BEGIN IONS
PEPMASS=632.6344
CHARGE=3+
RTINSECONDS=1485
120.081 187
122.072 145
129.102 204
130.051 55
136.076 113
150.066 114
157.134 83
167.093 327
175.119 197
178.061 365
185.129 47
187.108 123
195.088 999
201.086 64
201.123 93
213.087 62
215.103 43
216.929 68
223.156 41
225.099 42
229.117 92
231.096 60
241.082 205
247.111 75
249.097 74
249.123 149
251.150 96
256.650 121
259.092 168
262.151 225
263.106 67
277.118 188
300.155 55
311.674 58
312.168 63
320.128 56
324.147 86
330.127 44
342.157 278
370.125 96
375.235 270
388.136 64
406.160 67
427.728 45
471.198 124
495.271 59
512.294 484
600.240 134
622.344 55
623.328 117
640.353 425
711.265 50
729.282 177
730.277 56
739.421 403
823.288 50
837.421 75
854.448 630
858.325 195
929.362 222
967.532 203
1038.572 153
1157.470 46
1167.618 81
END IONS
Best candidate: GHFEEEEAIDVQHLSR 99%
PTMs: none
Elemental formula: C81H122N24O29
Calculated mass: 1894.8810 Da
Precursor error: +0.2 ppm
Matched intensity: 84%
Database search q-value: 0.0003
Precursor neutral mass: 1894.881 Da
Peak assignments: 175.119 is y1, 262.151 is y2, 375.235 is y3, 512.294 is y4, 256.650 is y4++, 640.353 is y5, 739.421 is y6, 854.448 is y7, 427.728 is y7++, 967.532 is y8, 1038.572 is y9, 1167.618 is y10, 195.088 is b2, 342.157 is b3, 471.198 is b4, 600.240 is b5, 729.282 is b6, 858.325 is b7, 929.362 is b8, 1157.470 is b10, 495.271 is y4-NH3, 622.344 is y5-H2O, 623.328 is y5-NH3, 311.674 is y5-H2O++, 312.168 is y5-NH3++, 837.421 is y7-NH3, 324.147 is b3-H2O, 167.093 is a2, 157.134 is internal AI-CO, 185.129 is internal AI, 187.108 is internal DV-CO, 201.086 is internal EA, 201.123 is internal LS, 215.103 is internal DV, 223.156 is internal HL-CO, 229.117 is internal ID, 231.096 is internal EE-CO, 241.082 is internal EE-H2O, 249.123 is internal FE-CO, 251.150 is internal HL, 259.092 is internal EE, 277.118 is internal FE, 300.155 is internal AID, 330.127 is internal EEA, 370.125 is internal EEE-H2O, 388.136 is internal EEE, 406.160 is internal FEE, 120.081 is immonium F

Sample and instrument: The peptides result from digestion with trypsin. Tandem mass spectra were obtained on Q Exactive.